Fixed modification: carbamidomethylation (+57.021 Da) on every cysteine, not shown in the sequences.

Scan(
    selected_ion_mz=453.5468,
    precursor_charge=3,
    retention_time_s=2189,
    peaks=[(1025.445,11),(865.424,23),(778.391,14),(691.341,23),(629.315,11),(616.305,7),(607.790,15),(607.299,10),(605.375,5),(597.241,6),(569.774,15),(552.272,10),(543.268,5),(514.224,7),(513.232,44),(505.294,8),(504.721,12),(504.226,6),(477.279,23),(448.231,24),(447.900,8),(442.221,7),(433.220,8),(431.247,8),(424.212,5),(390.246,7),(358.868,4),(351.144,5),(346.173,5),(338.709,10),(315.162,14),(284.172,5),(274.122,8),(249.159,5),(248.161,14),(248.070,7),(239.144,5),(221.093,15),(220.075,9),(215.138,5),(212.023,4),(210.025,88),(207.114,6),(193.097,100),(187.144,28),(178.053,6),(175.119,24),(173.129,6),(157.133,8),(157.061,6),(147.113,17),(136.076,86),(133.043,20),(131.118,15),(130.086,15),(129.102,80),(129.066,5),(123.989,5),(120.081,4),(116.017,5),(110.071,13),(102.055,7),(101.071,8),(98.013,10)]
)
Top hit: GYICSSGEKETK (secure)
Mods: only the fixed ones | Molecular formula: C56H91N15O22S | Monoisotopic mass: 1357.6184 Da | Precursor mass error: +0.1 ppm | Neutral mass: 1357.619 Da | Order not fixed by the main ion series: G1-Y2, S6-E8, K9-E10
Interpreted peaks: 102.06 immonium E; 129.10 y1-H2O; 130.09 y1-NH3; 133.04 immonium C(cam); 136.08 immonium Y; 147.11 y1; 193.10 a2; 221.09 b2; 248.16 y2; 424.21 y8-H2O^2+; 433.22 y8^2+; 504.23 y9-H2O^2+; 504.72 y9-NH3^2+; 505.29 y4; 513.23 y9^2+; 569.77 y10^2+; 778.39 y7; 865.42 y8; 1025.45 y9

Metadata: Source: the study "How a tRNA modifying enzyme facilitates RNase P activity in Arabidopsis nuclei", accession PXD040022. The material is from Nicotiana benthamiana. The study examines protein partners of Arabidopsis nuclear RNase P and RNase Z, focusing on the tRNA methyltransferase TRM1A. Tagged Arabidopsis TRM1A (CFP-HA) was transiently expressed in Nicotiana benthamiana leaves, alone or together with FLAG-tagged nuclear RNase Z (TRZ3), and co-purifying proteins were identified by immunoprecipitation and mass spectrometry in triplicate. The enzyme used for digestion was trypsin. The mass spectrometer was Q Exactive.